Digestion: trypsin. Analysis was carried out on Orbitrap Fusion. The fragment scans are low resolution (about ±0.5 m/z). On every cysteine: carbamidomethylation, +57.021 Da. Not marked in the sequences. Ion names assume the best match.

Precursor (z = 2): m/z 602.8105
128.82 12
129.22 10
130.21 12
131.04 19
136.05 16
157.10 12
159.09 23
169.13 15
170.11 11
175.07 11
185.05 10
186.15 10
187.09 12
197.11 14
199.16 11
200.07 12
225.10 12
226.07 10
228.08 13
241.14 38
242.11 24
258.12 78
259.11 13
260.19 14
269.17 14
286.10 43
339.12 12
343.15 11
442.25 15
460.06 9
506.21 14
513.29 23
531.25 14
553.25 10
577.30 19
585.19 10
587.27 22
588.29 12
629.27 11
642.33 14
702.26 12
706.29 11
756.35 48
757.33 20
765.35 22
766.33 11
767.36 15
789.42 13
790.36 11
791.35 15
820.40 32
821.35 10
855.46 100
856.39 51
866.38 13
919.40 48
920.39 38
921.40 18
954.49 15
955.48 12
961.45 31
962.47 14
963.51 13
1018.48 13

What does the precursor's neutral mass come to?
By the relation M = (m/z − 1.00728) × 2, M is 1203.606 Da.

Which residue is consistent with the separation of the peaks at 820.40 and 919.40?
The spacing of 99.00 matches valine (V), whose residue mass is 99.07.

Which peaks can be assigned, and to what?
175.07 -> y1, 506.21 -> y4, 577.30 -> y5, 706.29 -> y6, 820.40 -> y7, 919.40 -> y8, 1018.48 -> y9, 286.10 -> b2, 157.10 -> y1-H2O, 866.38 -> b8-NH3, 258.12 -> a2, 821.35 -> y7 isotope

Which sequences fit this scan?
WVVNEAALM(+15.99)R
Confidence in the match: almost certain

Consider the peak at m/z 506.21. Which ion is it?
The ion observed at m/z 506.21 is y4. It represents the last 4 residues (ALMR), charge 1+.

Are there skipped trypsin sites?
It has none.